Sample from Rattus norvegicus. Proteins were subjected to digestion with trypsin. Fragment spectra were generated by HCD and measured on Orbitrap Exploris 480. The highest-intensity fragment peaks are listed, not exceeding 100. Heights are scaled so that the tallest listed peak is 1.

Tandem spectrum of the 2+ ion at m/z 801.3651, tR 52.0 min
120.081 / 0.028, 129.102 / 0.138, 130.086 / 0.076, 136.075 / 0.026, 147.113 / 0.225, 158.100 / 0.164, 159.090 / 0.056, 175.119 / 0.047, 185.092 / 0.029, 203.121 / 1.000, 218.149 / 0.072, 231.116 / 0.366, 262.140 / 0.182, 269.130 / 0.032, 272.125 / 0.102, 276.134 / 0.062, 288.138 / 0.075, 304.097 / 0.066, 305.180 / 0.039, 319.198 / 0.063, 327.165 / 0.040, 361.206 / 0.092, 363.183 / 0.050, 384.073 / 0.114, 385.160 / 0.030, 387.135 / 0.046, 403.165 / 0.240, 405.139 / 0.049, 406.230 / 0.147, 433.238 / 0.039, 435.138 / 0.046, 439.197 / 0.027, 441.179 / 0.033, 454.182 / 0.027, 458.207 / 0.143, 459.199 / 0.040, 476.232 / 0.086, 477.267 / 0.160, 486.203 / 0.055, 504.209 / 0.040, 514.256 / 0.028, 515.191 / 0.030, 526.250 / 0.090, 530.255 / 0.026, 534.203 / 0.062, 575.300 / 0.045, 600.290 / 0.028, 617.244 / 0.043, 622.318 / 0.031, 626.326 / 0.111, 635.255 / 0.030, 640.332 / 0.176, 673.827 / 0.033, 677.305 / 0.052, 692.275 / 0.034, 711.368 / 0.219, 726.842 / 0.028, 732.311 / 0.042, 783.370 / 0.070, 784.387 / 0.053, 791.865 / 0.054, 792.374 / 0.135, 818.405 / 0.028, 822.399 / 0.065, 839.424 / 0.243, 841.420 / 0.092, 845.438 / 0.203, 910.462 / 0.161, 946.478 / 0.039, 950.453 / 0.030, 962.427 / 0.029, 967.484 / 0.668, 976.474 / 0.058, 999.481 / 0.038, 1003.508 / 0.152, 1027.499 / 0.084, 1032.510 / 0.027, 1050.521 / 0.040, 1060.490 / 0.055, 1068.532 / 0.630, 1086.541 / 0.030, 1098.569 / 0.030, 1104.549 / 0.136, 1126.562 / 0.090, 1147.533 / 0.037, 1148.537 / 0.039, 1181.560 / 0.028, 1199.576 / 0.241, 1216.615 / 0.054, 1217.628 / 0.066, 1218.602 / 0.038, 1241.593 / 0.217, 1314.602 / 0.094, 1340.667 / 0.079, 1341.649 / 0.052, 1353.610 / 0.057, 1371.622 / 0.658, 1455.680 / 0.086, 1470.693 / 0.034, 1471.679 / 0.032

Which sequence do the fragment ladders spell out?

Since the precursor at m/z 801.3651 has charge 2+, its neutral mass is 1600.716 Da.

We read the y series from the C-terminus, starting from water plus a proton (19.018):
y1 147.113: +128.095 = K
y2 218.149: +71.036 = A
y3 319.198: +101.049 = T
y4 406.230: +87.032 = S
y5 477.267: +71.037 = A
y6 640.332: +163.065 = Y
y7 711.368: +71.036 = A
y8 839.424: +128.056 = Q
y9 910.462: +71.038 = A
y10 967.484: +57.022 = G
y11 1068.532: +101.048 = T
y12 1199.576: +131.044 = M
y13 1314.602: +115.026 = D
y14 1371.622: +57.020 = G
y15 1470.693: +99.071 = V
Gap from the last y ion to MH+: 131.03 = M

Reading from the N-terminal end, the b series starts at a proton (1.007):
b2 231.116: +230.109 = maybe E + T, or M + V; order not shown
b3 288.138: +57.022 = G
b4 403.165: +115.027 = D
b5 534.203: +131.038 = M
b6 635.255: +101.052 = T
b7 692.275: +57.020 = G

MVGDMTGAQAYASTAK, calculated mass 1600.723 Da, is the peptide that was matched.

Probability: 90%
Peak identities: y1-H2O (129.102) | y1-NH3 (130.086) | Y immonium (136.075) | y1 (147.113) | a2 (203.121) | y2 (218.149) | b2 (231.116) | internal VGD (272.125) | b3 (288.138) | internal GDM (304.097) | y3 (319.198) | b4 (403.165) | y4 (406.230) | y5 (477.267) | b5 (534.203) | y12++ (600.290) | b6-H2O (617.244) | y6-H2O (622.318) | b6 (635.255) | y6 (640.332) | y14-H2O++ (677.305) | b7 (692.275) | y7 (711.368) | y15-H2O++ (726.842) | y8-NH3 (822.399) | y8 (839.424) | y9 (910.462) | y10-NH3 (950.453) | y10 (967.484) | y11-H2O (1050.521) | y11 (1068.532) | y12-H2O (1181.560) | y12 (1199.576) | y13 (1314.602) | y14-H2O (1353.610) | y14 (1371.622) | y15 (1470.693)